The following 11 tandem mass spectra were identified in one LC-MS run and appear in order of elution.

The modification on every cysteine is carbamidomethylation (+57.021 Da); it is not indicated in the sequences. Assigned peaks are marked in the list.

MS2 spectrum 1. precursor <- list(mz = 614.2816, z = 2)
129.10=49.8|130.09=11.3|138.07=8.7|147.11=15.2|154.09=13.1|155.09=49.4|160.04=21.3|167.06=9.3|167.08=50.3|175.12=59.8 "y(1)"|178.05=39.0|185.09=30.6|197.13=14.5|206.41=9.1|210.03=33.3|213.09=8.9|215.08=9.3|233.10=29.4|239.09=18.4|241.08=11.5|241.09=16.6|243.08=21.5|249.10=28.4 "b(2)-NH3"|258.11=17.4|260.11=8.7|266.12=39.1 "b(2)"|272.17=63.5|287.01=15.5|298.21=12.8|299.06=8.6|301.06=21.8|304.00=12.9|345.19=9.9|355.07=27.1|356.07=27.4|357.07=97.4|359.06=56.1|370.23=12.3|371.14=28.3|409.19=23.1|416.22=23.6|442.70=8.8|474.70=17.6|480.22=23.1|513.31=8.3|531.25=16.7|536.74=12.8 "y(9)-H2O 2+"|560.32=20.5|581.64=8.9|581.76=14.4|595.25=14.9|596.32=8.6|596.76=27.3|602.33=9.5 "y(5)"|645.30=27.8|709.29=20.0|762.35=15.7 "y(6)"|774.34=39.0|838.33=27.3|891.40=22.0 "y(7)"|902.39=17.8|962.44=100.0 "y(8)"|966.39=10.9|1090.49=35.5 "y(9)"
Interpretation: HQAECALNER
Match confidence: very high

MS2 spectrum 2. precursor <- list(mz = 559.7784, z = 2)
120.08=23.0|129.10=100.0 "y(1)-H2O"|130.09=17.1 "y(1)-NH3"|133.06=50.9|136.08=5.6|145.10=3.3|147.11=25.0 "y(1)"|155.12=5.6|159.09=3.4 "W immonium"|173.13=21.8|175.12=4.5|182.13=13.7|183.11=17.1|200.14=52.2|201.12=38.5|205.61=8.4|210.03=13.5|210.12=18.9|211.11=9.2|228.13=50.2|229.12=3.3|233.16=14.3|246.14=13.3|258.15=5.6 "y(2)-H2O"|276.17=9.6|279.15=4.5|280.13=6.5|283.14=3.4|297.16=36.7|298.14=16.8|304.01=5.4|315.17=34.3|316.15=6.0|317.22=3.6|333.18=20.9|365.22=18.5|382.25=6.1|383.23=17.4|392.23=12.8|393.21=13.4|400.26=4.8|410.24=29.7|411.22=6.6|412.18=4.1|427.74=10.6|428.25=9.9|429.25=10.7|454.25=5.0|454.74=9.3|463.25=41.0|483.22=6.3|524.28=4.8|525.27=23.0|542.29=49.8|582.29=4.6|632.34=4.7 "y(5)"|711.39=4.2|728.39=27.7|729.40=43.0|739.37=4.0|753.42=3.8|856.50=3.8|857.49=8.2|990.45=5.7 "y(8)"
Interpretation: KNEDGLWEK
Match confidence: high

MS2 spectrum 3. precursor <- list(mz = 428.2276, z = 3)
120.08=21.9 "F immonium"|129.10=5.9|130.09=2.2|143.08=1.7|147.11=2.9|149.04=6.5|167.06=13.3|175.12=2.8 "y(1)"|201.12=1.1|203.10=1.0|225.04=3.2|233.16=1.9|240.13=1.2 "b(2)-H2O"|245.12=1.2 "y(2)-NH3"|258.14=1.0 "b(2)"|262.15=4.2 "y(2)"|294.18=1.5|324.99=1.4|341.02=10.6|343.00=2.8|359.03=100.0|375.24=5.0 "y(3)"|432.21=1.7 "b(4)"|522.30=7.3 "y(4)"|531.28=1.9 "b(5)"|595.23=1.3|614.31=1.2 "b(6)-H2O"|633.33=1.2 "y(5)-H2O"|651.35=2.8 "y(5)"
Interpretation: KESSVTEFISR
Match confidence: very high

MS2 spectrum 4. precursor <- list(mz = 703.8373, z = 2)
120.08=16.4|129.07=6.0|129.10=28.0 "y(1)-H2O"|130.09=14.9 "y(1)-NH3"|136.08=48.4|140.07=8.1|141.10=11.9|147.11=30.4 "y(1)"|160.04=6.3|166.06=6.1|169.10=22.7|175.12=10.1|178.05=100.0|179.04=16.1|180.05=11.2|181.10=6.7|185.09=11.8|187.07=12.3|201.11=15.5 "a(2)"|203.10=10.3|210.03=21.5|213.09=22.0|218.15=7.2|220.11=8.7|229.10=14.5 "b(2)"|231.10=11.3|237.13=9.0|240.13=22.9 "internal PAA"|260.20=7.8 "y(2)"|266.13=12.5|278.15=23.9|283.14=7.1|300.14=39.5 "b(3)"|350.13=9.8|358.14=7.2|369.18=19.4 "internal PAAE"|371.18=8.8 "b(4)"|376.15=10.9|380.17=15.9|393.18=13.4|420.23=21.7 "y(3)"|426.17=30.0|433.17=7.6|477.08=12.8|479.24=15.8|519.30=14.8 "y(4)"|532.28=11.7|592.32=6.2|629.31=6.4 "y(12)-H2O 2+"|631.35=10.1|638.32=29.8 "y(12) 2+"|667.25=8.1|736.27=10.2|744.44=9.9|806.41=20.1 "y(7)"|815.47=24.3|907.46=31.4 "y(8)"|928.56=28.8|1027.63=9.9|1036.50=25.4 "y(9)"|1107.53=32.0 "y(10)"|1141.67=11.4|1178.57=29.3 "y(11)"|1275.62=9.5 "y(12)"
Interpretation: MPAAETTGEVCLK
Match confidence: very high

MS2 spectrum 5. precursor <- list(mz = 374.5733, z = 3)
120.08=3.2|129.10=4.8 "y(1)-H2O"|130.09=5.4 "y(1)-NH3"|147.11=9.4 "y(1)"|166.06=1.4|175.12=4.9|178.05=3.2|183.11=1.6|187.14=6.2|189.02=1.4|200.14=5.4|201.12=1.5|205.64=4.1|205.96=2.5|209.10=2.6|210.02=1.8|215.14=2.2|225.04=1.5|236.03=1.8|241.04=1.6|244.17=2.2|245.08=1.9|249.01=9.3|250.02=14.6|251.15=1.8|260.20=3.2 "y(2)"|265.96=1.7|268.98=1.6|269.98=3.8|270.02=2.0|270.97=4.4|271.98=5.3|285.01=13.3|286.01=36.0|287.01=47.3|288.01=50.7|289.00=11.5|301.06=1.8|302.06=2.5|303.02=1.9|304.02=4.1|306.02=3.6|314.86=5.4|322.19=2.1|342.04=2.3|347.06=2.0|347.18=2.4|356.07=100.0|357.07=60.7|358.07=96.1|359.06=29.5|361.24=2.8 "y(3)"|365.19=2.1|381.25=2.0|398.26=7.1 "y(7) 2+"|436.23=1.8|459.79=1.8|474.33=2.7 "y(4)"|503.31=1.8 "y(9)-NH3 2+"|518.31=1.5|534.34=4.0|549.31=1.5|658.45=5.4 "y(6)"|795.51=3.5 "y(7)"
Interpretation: VNIHAIITLK
Match confidence: high

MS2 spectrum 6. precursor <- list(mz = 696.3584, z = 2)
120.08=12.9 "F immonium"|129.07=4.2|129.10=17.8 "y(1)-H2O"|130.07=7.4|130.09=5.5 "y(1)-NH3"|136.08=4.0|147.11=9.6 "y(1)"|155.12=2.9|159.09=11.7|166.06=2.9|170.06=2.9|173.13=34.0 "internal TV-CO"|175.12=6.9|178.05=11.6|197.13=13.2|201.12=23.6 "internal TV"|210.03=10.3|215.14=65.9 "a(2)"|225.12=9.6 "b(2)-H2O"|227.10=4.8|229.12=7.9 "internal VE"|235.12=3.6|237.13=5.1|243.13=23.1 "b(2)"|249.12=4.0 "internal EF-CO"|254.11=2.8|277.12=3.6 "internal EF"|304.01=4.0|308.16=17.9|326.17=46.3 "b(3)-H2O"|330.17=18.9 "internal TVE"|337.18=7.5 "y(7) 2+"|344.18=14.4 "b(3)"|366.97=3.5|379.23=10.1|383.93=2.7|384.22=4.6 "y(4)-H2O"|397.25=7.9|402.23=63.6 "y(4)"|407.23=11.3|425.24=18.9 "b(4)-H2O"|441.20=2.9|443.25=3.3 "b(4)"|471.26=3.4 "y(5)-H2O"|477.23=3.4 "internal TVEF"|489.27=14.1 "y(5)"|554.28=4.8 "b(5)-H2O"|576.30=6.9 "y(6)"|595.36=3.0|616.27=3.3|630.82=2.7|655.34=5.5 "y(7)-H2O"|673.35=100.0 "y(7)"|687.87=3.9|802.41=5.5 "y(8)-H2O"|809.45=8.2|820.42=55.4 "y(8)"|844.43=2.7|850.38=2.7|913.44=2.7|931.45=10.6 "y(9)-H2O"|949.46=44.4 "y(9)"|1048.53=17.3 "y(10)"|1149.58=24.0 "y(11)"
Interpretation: EITVEFPSSPGTK
Match confidence: very high

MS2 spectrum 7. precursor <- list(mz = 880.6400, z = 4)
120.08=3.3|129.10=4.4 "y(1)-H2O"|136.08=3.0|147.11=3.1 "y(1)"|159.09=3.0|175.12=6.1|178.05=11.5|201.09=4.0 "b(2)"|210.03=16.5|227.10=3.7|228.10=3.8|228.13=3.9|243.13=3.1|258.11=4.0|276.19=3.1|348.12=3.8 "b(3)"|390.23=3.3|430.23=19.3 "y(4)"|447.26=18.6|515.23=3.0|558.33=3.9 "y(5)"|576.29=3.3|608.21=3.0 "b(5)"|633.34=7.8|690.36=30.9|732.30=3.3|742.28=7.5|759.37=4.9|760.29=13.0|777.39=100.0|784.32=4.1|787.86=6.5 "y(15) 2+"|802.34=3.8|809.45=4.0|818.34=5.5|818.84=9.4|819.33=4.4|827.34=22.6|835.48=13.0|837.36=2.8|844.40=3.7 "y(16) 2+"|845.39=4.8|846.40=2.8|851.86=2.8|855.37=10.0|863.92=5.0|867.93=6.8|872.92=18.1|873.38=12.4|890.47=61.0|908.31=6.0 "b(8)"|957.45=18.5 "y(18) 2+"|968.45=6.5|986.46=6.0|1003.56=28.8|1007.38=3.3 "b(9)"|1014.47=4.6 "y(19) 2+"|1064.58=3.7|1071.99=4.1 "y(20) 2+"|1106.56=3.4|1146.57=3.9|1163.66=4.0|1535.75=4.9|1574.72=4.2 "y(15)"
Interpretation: AEM(+15.99)MEDGQVQEIDNPELGDAEEDSELAKPGEK
Match confidence: high
Next best: AEMM(+15.99)EDGQVQEIDNPELGDAEEDSELAKPGEK (very low)
The peaks do not settle the modification site.

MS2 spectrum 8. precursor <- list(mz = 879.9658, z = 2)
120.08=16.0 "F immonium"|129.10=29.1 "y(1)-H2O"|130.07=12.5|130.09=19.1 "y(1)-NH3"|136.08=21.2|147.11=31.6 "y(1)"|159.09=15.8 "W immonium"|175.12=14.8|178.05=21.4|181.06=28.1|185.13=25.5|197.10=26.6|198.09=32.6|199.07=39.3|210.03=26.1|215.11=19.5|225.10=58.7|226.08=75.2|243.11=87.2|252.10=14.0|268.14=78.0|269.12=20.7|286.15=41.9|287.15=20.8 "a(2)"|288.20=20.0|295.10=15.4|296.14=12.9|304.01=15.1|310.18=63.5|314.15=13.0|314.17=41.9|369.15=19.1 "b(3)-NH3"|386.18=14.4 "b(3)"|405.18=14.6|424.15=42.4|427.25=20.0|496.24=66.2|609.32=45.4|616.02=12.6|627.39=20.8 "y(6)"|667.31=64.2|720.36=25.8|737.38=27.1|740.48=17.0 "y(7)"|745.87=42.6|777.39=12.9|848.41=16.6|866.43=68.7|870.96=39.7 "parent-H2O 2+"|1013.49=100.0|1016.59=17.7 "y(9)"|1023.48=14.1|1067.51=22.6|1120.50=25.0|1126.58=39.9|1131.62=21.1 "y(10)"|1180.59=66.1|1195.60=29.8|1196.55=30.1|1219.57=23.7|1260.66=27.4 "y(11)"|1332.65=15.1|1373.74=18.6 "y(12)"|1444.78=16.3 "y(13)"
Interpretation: QWALEDFEIGRPLGK
Match confidence: very high

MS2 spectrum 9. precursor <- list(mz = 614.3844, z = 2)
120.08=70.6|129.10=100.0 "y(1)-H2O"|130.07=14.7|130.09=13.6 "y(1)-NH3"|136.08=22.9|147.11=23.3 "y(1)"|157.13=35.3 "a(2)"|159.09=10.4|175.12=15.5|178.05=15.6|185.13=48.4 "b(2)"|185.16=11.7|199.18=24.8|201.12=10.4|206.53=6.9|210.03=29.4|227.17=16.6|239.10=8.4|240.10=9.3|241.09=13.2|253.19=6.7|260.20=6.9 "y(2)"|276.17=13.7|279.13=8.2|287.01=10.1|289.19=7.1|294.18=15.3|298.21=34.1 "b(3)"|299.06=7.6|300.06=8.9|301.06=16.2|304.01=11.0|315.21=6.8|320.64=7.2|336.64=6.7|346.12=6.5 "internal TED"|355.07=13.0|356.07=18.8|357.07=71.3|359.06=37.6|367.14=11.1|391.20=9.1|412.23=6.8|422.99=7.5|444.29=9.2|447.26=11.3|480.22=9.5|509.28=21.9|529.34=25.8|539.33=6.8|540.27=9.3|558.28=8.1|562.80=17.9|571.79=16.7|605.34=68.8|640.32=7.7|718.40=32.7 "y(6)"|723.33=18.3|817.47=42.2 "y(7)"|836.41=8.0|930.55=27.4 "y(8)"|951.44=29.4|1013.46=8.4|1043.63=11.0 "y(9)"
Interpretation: ALLLVTEDILK
Match confidence: very high

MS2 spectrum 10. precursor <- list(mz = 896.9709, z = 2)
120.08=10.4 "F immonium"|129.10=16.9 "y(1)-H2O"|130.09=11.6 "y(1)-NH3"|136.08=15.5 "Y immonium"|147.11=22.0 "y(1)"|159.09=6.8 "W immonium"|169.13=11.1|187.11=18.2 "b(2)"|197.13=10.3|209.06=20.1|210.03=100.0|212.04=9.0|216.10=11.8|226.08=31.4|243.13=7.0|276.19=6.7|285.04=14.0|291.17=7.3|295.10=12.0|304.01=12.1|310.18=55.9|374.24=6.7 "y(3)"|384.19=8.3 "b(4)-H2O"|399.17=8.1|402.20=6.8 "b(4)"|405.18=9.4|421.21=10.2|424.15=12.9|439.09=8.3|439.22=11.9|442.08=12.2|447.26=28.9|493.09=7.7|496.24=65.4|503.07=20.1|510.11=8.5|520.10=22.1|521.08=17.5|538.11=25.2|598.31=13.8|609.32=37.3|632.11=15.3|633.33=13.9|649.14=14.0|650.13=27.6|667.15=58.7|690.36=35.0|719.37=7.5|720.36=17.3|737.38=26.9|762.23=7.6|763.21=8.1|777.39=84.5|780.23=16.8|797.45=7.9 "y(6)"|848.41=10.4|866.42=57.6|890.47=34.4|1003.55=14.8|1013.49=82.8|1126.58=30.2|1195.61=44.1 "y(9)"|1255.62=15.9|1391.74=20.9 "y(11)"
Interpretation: VSSQPVPWDFYINLK
Match confidence: high

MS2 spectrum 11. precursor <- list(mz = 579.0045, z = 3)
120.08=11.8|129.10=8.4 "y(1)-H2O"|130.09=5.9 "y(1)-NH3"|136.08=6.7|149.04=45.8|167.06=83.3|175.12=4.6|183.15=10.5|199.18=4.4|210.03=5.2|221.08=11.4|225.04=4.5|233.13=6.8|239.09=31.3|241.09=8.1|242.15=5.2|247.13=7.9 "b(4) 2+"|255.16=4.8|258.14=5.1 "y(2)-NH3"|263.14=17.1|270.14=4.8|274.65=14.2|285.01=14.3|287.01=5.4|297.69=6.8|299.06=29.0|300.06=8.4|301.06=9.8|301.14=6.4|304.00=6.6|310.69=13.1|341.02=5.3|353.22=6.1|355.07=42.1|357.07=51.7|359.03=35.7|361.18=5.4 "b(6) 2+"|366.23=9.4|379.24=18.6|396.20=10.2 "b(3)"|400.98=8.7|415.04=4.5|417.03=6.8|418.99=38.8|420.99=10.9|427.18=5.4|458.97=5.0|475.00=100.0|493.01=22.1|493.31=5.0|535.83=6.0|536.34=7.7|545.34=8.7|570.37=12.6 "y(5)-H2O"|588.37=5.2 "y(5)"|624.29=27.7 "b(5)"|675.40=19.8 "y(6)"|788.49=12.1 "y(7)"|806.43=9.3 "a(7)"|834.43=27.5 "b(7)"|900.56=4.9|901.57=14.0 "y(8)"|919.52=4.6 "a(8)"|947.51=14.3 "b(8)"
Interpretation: (-17.03)-QRQPMPIILSSLLQK
Match confidence: very high

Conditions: The sample derives from Homo sapiens. Proteins were digested with trypsin. MS instrument: Q Exactive HF | fragmentation: HCD.